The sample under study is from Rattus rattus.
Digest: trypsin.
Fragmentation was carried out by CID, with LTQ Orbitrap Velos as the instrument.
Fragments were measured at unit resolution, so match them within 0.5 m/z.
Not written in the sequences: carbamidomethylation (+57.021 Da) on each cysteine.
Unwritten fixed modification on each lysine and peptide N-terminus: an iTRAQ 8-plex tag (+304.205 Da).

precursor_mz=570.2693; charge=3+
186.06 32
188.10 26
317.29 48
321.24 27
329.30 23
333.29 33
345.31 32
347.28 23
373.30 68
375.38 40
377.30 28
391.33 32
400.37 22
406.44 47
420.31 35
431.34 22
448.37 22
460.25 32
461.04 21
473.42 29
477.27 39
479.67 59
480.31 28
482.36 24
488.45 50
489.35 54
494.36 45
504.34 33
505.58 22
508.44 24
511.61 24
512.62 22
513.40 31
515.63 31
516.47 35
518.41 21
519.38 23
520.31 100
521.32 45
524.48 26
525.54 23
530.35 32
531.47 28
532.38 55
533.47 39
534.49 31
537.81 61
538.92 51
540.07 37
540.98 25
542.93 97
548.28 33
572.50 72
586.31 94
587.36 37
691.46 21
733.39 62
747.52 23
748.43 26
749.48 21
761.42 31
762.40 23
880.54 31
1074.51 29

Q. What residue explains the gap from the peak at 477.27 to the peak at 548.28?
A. A gap of 71.01 fits alanine (A), residue mass 71.04.

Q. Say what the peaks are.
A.
- 375.38: y3
- 188.10: y3 2+
- 586.31: y5
- 733.39: y6
- 880.54: y7
- 420.31: b1
- 477.27: b2
- 548.28: b3
- 530.35: b3-H2O
- 406.44: b6-H2O 2+
- 520.31: a3
- 489.35: y4 or y8 2+
- 587.36: y5 isotope

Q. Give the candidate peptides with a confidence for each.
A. DGAPSPM[Oxidation]M[Oxidation]PNEAR
Confidence in the match: confident, 99%

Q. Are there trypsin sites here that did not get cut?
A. Missed sites: 0.

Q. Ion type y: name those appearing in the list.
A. y3, y5, y6 and y7.

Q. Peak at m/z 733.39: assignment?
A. m/z 733.39 is due to y6, that is, the last 6 residues (MPNEAR), charge 1+.

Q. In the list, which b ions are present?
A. b1, b2 and b3.